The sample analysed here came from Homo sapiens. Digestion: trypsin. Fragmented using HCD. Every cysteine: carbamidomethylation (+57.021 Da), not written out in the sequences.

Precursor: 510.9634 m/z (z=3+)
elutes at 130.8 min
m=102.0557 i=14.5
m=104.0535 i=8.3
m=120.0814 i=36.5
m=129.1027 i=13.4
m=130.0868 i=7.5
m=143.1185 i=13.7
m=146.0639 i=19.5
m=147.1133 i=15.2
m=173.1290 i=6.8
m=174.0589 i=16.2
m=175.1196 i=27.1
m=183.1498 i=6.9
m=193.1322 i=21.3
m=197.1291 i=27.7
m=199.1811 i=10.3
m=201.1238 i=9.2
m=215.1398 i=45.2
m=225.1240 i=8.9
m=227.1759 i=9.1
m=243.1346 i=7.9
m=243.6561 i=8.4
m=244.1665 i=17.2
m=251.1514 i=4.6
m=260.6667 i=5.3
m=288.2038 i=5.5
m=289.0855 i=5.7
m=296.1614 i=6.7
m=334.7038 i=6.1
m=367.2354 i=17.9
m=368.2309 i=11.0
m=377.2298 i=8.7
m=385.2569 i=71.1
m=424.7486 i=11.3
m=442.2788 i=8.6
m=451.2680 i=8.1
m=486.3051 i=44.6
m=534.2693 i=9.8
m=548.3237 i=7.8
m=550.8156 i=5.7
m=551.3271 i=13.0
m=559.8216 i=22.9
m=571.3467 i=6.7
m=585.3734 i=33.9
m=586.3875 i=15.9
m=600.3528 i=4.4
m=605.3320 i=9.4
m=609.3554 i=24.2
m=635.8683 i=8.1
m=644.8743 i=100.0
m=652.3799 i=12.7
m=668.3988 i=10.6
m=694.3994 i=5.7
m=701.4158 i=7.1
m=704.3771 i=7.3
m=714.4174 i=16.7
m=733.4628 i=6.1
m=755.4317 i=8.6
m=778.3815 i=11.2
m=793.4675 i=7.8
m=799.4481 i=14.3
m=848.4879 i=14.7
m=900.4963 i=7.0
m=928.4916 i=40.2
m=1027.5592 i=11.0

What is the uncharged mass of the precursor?
First m/z − 1.00728, then × 3: 1529.868 Da.

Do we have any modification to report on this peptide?
None to report.

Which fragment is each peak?
- a1, 102.0557
- Imm-F, 120.0814
- int(VT-28), 173.1290
- y1, 175.1196
- y3^2, 193.1322
- int(VT), 201.1238
- a2, 215.1398
- b2-18, 225.1240
- b2, 243.1346
- y4^2, 243.6561
- y2, 288.2038
- b3-18, 296.1614
- y3-17, 368.2309
- y3, 385.2569
- y4, 486.3051
- int(RTFE), 534.2693
- y9-18^2, 550.8156
- b5-18, 551.3271
- y9^2, 559.8216
- y5, 585.3734
- y10-18^2, 600.3528
- y10^2, 609.3554
- y11-18^2, 635.8683
- y11^2, 644.8743
- b6-18, 652.3799
- y12^2, 701.4158
- y6, 714.4174
- b7-18, 799.4481
- b8-18, 928.4916
- b9-18, 1027.5592

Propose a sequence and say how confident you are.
{"ELAVRTFEVTPIR": "99%"}

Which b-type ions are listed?
b2.